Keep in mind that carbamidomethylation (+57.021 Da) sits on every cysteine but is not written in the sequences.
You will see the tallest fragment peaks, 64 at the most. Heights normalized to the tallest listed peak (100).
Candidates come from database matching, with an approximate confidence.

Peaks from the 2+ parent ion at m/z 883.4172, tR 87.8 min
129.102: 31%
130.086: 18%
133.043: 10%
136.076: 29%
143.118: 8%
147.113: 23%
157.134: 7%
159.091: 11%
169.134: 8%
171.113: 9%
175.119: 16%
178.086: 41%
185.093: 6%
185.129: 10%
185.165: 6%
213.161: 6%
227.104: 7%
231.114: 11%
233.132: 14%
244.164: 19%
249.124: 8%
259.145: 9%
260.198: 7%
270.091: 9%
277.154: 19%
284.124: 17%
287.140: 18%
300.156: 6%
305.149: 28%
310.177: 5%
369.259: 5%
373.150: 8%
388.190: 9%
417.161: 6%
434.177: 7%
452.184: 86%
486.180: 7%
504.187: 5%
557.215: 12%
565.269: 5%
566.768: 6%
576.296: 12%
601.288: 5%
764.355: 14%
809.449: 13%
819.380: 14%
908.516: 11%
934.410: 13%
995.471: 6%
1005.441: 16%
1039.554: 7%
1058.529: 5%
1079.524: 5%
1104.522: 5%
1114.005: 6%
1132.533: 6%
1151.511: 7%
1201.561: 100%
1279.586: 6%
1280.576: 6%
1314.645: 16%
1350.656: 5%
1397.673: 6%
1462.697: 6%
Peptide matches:
1. [Acetyl]-YVM[Oxidation]LPVADQDQCIR | fairly high, 85%
2. none of these | very low, 15%
Modifications: acetylation on the N-terminus and oxidation on M3
Chemical formula: C75H120N20O25S2
Error: +1.3 ppm
Cleavages seen: 9 of 13
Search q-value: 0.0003
Taxon: Homo sapiens
Order not shown by the fragments: Y1-V2, Q9-D10, Q11-I13
What each peak is:
1201.561,y10
452.184,b3
178.086,a1
136.076,immonium Y
305.149,b2
277.154,a2
287.140,b2-H2O
1005.441,y8
175.119,y1
1314.645,y11
819.380,y6
934.410,y7
576.296,y4
133.043,immonium C(cam)
171.113,int VA
143.118,int VA-CO
434.177,b3-H2O
1104.522,y9
565.269,b4
601.288,y10++

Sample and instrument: Organism of origin: Homo sapiens. Experimental condition: material: wound fluid; clinical group: fingertip amputation wound; treatment: silicone finger cap. The peptides result from digestion with trypsin. The instrument in this experiment was Q Exactive HF.